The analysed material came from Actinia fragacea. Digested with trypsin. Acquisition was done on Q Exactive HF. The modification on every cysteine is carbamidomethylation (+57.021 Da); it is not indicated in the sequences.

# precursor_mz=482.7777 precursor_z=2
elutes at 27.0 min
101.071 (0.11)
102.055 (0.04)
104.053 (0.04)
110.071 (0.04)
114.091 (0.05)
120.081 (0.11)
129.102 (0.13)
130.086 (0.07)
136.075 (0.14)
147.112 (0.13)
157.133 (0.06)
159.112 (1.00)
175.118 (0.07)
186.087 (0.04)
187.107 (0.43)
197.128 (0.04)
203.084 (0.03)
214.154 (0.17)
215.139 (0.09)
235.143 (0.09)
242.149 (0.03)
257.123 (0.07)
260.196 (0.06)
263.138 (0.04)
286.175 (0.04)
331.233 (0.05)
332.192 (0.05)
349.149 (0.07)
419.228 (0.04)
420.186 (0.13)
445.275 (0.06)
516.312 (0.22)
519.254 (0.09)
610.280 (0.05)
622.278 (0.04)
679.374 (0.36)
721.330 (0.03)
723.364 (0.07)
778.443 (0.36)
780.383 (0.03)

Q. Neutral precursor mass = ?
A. Result 963.541 Da; calc: (m/z − 1.00728) × 2.

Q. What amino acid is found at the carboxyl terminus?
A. That is lysine (K).

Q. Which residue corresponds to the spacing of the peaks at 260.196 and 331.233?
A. Delta = 71.037; match: alanine (A) (residue mass 71.037).

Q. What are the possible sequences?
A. SVVYANAIK
Reliability: 99%
Runners-up: none

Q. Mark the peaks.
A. 147.112 = y1, 260.196 = y2, 331.233 = y3, 445.275 = y4, 516.312 = y5, 679.374 = y6, 778.443 = y7, 187.107 = b2, 286.175 = b3, 129.102 = y1-H2O, 130.086 = y1-NH3, 159.112 = a2, 186.087 = int(AN), 235.143 = int(VY-CO), 257.123 = int(ANA), 263.138 = int(VY), 349.149 = int(YAN), 420.186 = int(YANA), 136.075 = immonium Y